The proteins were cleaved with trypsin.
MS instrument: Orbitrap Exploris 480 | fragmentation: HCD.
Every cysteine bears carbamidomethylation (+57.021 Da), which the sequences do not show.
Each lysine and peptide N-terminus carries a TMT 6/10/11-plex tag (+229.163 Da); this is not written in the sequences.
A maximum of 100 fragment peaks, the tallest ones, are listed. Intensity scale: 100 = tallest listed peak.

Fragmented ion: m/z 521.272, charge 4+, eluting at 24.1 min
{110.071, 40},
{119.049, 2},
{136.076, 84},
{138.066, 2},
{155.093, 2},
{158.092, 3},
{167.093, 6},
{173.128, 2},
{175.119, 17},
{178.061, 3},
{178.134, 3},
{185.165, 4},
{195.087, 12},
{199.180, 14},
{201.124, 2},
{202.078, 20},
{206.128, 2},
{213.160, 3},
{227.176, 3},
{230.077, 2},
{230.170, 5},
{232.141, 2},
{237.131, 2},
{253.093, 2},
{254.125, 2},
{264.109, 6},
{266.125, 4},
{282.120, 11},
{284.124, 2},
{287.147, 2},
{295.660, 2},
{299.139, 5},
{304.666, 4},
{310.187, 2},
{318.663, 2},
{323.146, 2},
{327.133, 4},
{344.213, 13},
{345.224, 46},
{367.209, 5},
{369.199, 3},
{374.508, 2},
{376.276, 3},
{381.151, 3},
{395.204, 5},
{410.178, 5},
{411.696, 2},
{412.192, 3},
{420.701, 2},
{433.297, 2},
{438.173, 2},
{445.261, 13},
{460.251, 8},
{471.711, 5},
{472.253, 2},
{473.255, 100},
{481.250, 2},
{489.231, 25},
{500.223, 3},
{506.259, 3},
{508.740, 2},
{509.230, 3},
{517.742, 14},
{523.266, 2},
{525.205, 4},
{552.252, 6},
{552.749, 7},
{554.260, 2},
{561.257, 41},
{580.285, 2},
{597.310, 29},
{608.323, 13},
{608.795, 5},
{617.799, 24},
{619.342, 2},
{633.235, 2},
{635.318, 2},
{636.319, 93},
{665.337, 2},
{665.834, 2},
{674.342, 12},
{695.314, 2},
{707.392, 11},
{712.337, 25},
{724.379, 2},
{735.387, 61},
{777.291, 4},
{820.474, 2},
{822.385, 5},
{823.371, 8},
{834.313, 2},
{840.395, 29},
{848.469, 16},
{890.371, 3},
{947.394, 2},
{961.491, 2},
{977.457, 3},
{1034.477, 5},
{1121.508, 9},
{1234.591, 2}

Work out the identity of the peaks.
175.119 y1; 345.224 y3; 460.251 y4; 597.310 y5; 712.337 y6; 840.395 y7; 420.701 y7 2+; 977.457 y8; 489.231 y8 2+; 1034.477 y9; 517.742 y9 2+; 1121.508 y10; 561.257 y10 2+; 374.508 y10 3+; 1234.591 y11; 617.799 y11 2+; 674.342 y12 2+; 580.285 y15 3+; 344.213 b1; 473.255 b2; 636.319 b3; 735.387 b4; 848.469 b5; 158.092 y1-NH3; 695.314 y6-NH3; 822.385 y7-H2O; 823.371 y7-NH3; 411.696 y7-H2O 2+; 412.192 y7-NH3 2+; 508.740 y9-H2O 2+; 509.230 y9-NH3 2+; 552.252 y10-H2O 2+; 552.749 y10-NH3 2+; 608.795 y11-H2O 2+; 665.337 y12-H2O 2+; 665.834 y12-NH3 2+; 445.261 a2; 608.323 a3; 707.392 a4; 820.474 a5; 167.093 internal-GH-CO; 173.128 internal-LS-CO; 185.165 internal-VL-CO; 195.087 internal-GH; 199.180 internal-LL-CO; 201.124 internal-LS; 213.160 internal-VL; 227.176 internal-LL; 253.093 internal-DH; 264.109 internal-SGH-H2O; 266.125 internal-HQ; 282.120 internal-SGH; 323.146 internal-GHQ; 381.151 internal-HQD; 395.204 internal-LSGH; 410.178 internal-SGHQ; 438.173 internal-GHQD; 110.071 immonium H; 136.076 immonium Y; 230.170 tag ion

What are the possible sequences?
NEYVLLSGHQDHDGIR, probability 99%

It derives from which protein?
M20/M25/M40 family metallo-hydrolase (EU348_16010, A0A411DQG1, Chryseobacterium indologenes), residues 273 to 288.